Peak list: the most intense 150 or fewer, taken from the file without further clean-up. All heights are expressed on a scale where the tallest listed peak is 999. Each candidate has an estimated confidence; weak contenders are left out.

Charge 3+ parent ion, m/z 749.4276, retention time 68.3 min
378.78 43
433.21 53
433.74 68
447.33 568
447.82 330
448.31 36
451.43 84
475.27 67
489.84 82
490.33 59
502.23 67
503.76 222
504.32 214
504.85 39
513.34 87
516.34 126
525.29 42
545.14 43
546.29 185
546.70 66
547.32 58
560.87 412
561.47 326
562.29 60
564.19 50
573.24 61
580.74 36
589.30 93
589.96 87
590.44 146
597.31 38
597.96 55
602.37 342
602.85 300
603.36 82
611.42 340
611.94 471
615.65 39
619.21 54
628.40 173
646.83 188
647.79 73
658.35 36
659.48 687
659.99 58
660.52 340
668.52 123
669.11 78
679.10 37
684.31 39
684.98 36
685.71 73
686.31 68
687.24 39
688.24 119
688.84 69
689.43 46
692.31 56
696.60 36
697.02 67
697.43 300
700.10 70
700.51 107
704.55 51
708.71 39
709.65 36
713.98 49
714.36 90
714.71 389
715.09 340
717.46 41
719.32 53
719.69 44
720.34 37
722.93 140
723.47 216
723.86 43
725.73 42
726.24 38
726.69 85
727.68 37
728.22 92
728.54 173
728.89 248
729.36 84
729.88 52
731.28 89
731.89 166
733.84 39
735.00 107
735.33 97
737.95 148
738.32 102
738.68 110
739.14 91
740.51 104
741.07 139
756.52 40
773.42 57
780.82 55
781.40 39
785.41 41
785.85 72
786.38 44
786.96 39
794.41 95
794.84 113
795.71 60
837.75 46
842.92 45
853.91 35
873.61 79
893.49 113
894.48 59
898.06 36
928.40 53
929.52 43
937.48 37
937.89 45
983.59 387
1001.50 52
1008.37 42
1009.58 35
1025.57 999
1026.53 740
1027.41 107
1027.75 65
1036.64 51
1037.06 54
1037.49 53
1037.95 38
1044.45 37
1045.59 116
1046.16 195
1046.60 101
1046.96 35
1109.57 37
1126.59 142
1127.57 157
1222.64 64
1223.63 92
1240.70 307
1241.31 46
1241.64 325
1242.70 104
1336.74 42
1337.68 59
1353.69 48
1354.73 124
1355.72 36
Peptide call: (tmtpro)-AVALPHINTPGGQLAQQAR (99%)
Mods: a TMTpro tag on the N-terminus; Chemical formula: C92[13C]7H165N29[15N]2O28; Theoretical neutral mass: 2245.2616 Da; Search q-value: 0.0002; Species: Streptomyces formicae; Measured neutral mass: 2245.261 Da
Matched peaks: 447.33 a2 or b6^2 | 475.27 b2 | 502.23 y4 | 503.76 b7^2 | 513.34 y10^2 | 546.29 b3 | 560.87 b8^2 | 573.24 y5 | 602.37 b9-18^2 | 611.42 b9^2 | 659.48 b4 | 668.52 y13-18^2 or y6-18 | 728.54 a5 | 756.52 b5 | 794.84 y15^2 | 893.49 b6 | 894.48 b6 iso1 | 1025.57 y10 | 1026.53 y10 iso1 | 1126.59 y11 | 1240.70 y12 | 1353.69 y13

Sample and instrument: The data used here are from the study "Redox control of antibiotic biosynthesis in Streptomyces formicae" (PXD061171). The sample derives from Streptomyces formicae. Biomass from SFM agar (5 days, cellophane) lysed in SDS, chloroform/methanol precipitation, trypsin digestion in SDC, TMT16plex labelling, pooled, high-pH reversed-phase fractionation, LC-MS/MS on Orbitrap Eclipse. Sample conditions: material: whole-cell biomass; medium: SFM agar; time: 5 days growth. The proteins were cleaved with trypsin. Spectra from Orbitrap Eclipse, fragmentation method CID. Fragment masses are of low resolution, good to about 0.5 m/z.